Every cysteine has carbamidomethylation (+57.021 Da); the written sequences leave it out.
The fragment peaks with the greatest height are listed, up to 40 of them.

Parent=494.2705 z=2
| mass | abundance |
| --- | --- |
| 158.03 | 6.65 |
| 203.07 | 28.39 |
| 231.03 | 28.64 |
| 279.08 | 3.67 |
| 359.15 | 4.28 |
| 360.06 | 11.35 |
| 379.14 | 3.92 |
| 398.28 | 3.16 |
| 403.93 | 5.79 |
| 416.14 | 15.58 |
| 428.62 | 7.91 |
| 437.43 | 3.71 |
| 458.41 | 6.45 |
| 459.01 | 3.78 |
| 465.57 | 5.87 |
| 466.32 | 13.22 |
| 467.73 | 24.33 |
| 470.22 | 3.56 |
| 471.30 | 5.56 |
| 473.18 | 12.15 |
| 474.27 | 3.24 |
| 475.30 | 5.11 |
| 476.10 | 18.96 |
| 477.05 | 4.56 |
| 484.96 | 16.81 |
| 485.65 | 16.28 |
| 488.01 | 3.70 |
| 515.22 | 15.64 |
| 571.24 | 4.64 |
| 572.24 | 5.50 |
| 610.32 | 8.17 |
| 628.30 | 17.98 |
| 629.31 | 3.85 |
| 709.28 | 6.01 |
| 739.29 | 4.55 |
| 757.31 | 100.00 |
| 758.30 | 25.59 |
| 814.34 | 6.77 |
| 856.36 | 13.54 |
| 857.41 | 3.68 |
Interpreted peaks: 279.08 -> y2; 416.14 -> y3; 515.22 -> y4; 628.30 -> y5; 757.31 -> y6; 379.14 -> y6^2; 231.03 -> b2; 360.06 -> b3; 473.18 -> b4; 572.24 -> b5; 709.28 -> b6; 610.32 -> y5-H2O; 739.29 -> y6-H2O; 203.07 -> a2; 856.36 -> b7 or y7; 484.96 -> p-H2O^2; 474.27 -> b4 iso1; 629.31 -> y5 iso1; 758.30 -> y6 iso1
Suggested sequence: MVELVHFL
Assignment confidence: 99%
Molecular formula: C47H74N10O11S; Precursor error: +0.5 ppm; Bonds covered: 5 of 7; Specificity: one end was not made by the enzyme; Residues the ladder does not order: M1-V2, F7-L8

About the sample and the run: Experimental condition: run type: standard; material: synthetic tryptic peptide pool. Instrument: Orbitrap Fusion ETD, CID. Fragment masses are of low resolution, good to about 0.5 m/z. Material: synthetic peptides.